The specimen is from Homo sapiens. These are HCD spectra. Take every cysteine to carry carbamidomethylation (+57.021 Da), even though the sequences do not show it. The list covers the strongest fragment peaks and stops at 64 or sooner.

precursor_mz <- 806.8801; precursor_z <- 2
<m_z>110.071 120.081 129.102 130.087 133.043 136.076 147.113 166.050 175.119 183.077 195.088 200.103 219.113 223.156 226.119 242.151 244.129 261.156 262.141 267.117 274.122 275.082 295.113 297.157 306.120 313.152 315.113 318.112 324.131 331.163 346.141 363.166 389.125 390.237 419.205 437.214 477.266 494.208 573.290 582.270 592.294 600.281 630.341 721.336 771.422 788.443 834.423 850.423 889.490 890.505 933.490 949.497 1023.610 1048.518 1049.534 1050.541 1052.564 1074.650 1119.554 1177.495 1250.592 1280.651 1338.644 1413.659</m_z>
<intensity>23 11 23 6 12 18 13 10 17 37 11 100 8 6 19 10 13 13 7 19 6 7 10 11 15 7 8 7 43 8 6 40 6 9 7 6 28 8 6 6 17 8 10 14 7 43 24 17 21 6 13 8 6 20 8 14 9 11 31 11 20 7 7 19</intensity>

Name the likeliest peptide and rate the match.
AQYMADVLEDSKDK
Certainty: 99%

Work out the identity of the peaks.
129.102 is y1-H2O | 130.087 is y1-NH3 | 136.076 is immonium Y | 147.113 is y1 | 183.077 is b2-NH3 | 200.103 is b2 | 244.129 is y2-H2O | 262.141 is y2 | 267.117 is internal-YM-CO | 295.113 is internal-YM | 313.152 is internal-DSK-H2O | 318.112 is internal-MAD | 331.163 is internal-DSK | 346.141 is b3-NH3 | 363.166 is b3 | 390.237 is y3 | 477.266 is y4 | 494.208 is b4 | 592.294 is y5 | 721.336 is y6 | 834.423 is y7 | 933.490 is y8 | 1048.518 is y9 | 1119.554 is y10 | 1250.592 is y11 | 1413.659 is y12

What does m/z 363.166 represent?
The signal at m/z 363.166 is annotated b3: the first 3 residues (AQY), charge 1+.

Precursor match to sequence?
The calculated m/z equals 806.8798; accordingly, the error equals +0.4 ppm.

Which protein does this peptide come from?
V-type proton ATPase subunit C 1 (ATP6V1C1, P21283), residues 73 to 86.